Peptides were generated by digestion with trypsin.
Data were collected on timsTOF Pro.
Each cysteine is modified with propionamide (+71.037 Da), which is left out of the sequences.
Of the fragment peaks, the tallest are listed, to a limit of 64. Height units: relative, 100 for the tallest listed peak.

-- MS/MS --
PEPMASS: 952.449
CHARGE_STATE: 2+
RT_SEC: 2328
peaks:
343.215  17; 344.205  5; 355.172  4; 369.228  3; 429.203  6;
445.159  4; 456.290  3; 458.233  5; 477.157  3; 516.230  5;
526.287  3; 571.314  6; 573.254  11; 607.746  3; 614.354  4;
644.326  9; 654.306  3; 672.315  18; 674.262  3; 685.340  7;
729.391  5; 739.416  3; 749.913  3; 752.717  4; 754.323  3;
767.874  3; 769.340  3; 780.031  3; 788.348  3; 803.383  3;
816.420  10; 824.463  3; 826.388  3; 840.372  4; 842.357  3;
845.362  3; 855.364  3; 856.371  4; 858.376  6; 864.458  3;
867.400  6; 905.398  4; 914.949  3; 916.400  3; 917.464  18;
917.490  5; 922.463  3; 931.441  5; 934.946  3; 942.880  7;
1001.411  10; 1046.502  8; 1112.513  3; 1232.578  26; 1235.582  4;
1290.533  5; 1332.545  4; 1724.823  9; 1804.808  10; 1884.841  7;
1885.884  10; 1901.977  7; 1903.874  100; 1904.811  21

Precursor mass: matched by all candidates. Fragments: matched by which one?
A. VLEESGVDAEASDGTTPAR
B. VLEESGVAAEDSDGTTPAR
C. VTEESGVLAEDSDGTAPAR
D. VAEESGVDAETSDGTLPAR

The answer is VAEESGVDAETSDGTLPAR, option D. Per candidate, the matched b and y ions number 2 for A, 2 for B, 2 for C and 16 for D.

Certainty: very high
Assigned peaks:
* 343.215 = y(3)
* 429.203 = b(4)
* 456.290 = y(4)
* 516.230 = b(5)
* 573.254 = b(6)
* 614.354 = y(6)
* 644.326 = a(7)
* 654.306 = b(7)-H2O
* 672.315 = b(7)
* 729.391 = y(7)
* 769.340 = b(8)-H2O
* 816.420 = y(8)
* 840.372 = b(9)-H2O
* 858.376 = b(9)
* 867.400 = y(17)²⁺
* 917.464 = y(9)
* 1046.502 = y(10)
* 1232.578 = y(12)
* 1290.533 = b(13)
* 1804.808 = y(18)